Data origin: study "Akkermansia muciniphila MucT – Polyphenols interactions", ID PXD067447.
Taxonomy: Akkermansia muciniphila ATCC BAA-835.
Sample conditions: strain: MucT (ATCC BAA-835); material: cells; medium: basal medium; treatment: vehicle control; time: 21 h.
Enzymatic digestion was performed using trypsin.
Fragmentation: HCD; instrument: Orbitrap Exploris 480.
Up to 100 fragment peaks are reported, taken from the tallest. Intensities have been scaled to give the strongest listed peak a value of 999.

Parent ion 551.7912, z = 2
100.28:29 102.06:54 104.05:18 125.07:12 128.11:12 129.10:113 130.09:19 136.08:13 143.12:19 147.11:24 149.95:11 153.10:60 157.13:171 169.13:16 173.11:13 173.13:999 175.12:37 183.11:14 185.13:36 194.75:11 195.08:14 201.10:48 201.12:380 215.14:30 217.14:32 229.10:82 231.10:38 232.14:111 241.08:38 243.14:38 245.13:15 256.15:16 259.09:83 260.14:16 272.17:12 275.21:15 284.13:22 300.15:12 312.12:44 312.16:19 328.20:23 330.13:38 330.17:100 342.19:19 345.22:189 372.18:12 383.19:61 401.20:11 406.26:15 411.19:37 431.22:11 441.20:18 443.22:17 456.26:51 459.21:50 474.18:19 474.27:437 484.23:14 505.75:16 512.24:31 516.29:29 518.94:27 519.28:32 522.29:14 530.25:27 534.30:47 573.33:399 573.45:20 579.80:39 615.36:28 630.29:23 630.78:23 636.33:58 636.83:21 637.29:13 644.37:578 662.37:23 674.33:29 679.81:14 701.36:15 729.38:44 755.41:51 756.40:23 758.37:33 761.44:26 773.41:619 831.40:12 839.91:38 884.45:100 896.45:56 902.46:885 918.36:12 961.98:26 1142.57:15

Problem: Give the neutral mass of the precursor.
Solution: Taking the proton mass 1.00728 off the m/z and then multiplying by 2 gives 1101.568 Da.

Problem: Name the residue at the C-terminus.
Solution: Arginine [R].

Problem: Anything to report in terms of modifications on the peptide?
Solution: Modifications to report: none.

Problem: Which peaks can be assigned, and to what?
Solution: 175.12 = y1 +R, 232.14 = y2 +G, 345.22 = y3 +L, 474.27 = y4 +E, 573.33 = y5 +V, 644.37 = y6 +A, 773.41 = y7 +E, 902.46 = y8 +E, 201.12 = b2 +SL, 330.17 = b3 +E, 459.21 = b4 +E, 530.25 = b5 +A, 328.20 = y3-NH3, 456.26 = y4-H2O, 884.45 = y8-H2O, 443.22 = y8-NH3++, 183.11 = b2-H2O, 312.16 = b3-H2O, 441.20 = b4-H2O, 512.24 = b5-H2O, 173.13 = a2, 431.22 = a4, 215.14 = int LE-CO, 231.10 = int EE-CO, 241.08 = int EE-H2O, 243.14 = int LE, 259.09 = int EE, 312.12 = int EEA-H2O, 330.13 = int EEA, 372.18 = int LEE, 102.06 = immonium E

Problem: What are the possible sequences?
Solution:
1) SLEEAVELGR (prob. 0.99)
Probably mixed in: AIPMIYNKMDHEVQGAMKK (4+, m/z 551.78): 147.11 = y1, 185.13 = b2, 275.21 = y2, 534.30 = y5, 662.37 = y6, 761.44 = y7, 1142.57 = y10